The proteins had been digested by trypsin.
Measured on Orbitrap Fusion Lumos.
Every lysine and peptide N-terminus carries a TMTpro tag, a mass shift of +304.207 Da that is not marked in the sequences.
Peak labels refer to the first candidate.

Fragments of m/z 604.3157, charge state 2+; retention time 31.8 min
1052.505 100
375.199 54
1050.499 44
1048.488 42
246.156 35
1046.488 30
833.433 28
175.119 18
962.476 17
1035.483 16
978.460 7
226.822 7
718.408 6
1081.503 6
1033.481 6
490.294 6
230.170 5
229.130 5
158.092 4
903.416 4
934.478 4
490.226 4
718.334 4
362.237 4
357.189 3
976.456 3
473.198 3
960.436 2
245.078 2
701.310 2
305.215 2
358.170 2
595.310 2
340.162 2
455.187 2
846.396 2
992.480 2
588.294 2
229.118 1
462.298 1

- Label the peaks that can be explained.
  375.199 -> y3, 246.156 -> y2, 833.433 -> b5, 175.119 -> y1, 962.476 -> b6, 718.408 -> b4, 490.294 -> b2, 229.130 -> y2-NH3, 158.092 -> y1-NH3, 934.478 -> a6, 490.226 -> y4, 718.334 -> y6, 362.237 -> b1, 357.189 -> y3-H2O, 473.198 -> y4-NH3, 245.078 -> internal DE, 701.310 -> y6-NH3, 305.215 -> whole tag, 358.170 -> y3-NH3, 595.310 -> precursor-H2O++, 846.396 -> y7, 588.294 -> b3-NH3, 229.118 -> internal DL, 462.298 -> a2

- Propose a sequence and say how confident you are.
  GQDLDEAR
Assignment confidence: 99%
Competing matches: none

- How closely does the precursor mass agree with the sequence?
  m/z calculated: 604.3155. Resulting error: +0.3 ppm.

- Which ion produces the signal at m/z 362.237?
  The peak at m/z 362.237 comes from b1, that is, the first residue (G), charge 1+.

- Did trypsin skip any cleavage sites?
  No.

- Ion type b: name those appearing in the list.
  b1, b2, b4, b5 and b6.